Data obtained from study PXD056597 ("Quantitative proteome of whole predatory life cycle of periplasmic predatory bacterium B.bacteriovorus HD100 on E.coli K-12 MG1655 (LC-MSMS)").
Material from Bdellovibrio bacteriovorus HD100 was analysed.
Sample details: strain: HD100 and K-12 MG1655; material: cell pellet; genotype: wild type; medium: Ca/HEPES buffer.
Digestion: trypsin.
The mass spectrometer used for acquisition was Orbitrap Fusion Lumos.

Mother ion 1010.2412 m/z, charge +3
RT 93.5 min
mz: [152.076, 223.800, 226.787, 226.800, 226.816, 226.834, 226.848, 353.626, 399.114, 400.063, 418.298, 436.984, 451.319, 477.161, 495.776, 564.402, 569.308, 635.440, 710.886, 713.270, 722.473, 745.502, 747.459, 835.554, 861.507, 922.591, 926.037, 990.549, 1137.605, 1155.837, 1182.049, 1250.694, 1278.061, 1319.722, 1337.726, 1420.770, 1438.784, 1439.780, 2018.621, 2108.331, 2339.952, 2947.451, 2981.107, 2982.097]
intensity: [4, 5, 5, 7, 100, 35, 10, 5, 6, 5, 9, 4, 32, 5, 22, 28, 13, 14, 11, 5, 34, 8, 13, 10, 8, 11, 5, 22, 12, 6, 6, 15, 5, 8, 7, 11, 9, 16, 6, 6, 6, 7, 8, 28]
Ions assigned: 722.473 y4 | 451.319 y1 | 564.402 y2 | 990.549 b6 | 1439.780 b10 M+1 | 1250.694 b8 | 635.440 y3 | 747.459 b4 | 1137.605 b7 | 1420.770 b10-H2O | 922.591 y6 | 835.554 y5 | 1438.784 b10 | 418.298 b1 | 861.507 b5 | 1319.722 b9-H2O | 1337.726 b9
Interpretation: [TMTpro]-ISLENEFLSTPASIAASASLSALK[TMTpro]
Match confidence: 0.99
Lower-ranked matches: nothing close
Mods: a TMTpro tag on the N-terminus and a TMTpro tag on K24
Taxon: Bdellovibrio bacteriovorus
Order taken from the database: S2-E4, P11-A18